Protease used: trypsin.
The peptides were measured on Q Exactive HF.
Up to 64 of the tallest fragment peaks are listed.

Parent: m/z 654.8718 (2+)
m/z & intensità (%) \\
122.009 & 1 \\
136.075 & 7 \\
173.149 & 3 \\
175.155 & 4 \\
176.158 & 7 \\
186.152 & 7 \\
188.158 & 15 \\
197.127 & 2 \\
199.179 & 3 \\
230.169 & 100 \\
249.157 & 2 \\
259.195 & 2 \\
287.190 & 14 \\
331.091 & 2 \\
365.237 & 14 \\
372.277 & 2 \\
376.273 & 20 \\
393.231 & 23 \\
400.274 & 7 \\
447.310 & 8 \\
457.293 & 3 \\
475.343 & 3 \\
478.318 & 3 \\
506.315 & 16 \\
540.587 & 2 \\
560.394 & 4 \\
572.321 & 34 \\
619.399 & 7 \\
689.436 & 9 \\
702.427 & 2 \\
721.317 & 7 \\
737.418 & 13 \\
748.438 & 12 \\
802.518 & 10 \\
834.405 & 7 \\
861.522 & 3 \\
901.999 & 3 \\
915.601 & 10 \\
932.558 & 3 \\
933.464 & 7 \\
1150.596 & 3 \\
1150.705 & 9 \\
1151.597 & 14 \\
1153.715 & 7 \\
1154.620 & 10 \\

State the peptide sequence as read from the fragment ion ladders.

Precursor m/z 654.8718, charge 2+, neutral mass 1307.729 Da.

y series read C-terminus first; origin at water plus a proton (19.018):
y1 376.273: +357.255 = K(+229.16)
y2 475.343: +99.070 = V
y4 737.418: +262.075 = perhaps C(+45.99) + L/I, or D + M(+15.99), or M + M (order unknown)
Going from the last y ion to the whole peptide (MH+): 571.32 = a stretch that the mass alone does not identify

Reading the b ions from the N-terminus, with a proton (1.007) as the start:
b1 287.190: +286.183 = G with the terminal +229.16
b2 400.274: +113.084 = L/I
b3 457.293: +57.019 = G
b4 572.321: +115.028 = D
b5 721.317: +148.996 = C(+45.99)
b6 834.405: +113.088 = L/I
b7 933.464: +99.059 = V
From the final b ion to the full peptide (MH+, water subtracted): 357.26 = K(+229.16)

Match = [+229.1629]-GLGDC[+45.9877]LVK[+229.1629], mass (calc.) = 1307.735 Da. Caveat: nothing in these steps tells L from I.

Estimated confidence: 0.99
Assignments: 230.169 tag ion, 259.195 a1, 287.190 b1, 372.277 a2, 376.273 y1, 400.274 b2, 457.293 b3, 475.343 y2, 572.321 b4, 721.317 b5, 737.418 y4, 834.405 b6, 933.464 b7